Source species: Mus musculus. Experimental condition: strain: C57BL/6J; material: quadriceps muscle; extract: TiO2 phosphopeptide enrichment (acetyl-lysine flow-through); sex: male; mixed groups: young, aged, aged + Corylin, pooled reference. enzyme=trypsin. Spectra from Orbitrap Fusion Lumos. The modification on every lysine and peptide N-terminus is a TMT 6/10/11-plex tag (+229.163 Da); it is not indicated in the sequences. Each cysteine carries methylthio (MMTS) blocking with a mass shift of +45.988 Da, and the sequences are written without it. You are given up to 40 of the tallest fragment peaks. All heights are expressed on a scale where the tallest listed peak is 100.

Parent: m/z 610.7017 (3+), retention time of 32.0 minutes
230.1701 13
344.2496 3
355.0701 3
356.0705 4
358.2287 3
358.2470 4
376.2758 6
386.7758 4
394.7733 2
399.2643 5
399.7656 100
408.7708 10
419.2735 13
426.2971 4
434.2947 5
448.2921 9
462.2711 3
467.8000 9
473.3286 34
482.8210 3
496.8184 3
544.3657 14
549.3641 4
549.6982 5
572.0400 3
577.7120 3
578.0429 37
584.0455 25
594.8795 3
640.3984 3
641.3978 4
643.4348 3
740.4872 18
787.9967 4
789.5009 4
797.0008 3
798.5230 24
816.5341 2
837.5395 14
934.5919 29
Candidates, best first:
  QKT(+79.97)PPPVAPK - 0.99
PTMs: phosphorylation on T3
Elemental formula: C73[13C]12H144N16[15N]3O22P
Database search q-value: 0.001
From protein: Synaptopodin-2 (Synpo2, Q91YE8)
Protein's organism: Mus musculus
Neutral mass: 1829.083 Da
Fragment annotation: cleaved tag at 230.1701 | b1 at 358.2287 | b2++ at 358.2470 | y1 at 376.2758 | b3-H3PO4++ at 399.7656 | y6++ at 419.2735 | b4-H3PO4++ at 448.2921 | internal-PPPVA at 462.2711 | y7++ at 467.8000 | y2 at 473.3286 | b5-H3PO4++ at 496.8184 | y3 at 544.3657 | precursor-H3PO4+++ at 578.0429 | b7-H3PO4++ at 594.8795 | y4 at 643.4348 | y5 at 740.4872 | b3-H3PO4 at 798.5230 | y6 at 837.5395 | y7 at 934.5919